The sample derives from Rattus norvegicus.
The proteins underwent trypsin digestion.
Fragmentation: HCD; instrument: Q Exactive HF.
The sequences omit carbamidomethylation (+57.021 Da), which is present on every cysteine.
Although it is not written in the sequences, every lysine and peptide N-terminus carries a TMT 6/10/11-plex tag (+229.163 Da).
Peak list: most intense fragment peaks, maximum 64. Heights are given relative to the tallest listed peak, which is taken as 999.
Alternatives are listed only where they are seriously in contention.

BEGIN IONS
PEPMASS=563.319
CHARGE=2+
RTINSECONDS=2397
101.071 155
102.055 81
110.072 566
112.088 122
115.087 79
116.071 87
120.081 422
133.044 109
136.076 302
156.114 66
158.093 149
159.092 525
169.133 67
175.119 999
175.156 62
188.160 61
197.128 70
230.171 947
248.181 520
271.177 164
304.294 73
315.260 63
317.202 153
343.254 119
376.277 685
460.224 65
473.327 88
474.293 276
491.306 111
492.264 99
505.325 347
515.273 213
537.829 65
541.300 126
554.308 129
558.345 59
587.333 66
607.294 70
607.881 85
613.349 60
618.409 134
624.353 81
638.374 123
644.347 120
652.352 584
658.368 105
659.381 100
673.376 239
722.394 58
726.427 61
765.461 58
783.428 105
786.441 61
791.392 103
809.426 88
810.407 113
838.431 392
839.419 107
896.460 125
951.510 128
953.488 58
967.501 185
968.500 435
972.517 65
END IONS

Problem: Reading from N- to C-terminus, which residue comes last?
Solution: Residue: arginine (R).

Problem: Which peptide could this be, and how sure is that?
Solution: SSTFWLR, very high

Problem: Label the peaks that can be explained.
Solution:
112.088 imm R-NH3
120.081 imm F
158.093 y1-NH3
159.092 imm W
175.119 y1
230.171 whole tag
271.177 y2-NH3
317.202 b1
554.308 precursor-H2O²⁺
624.353 a4
652.352 b4
722.394 y5
809.426 y6
838.431 b5
951.510 b6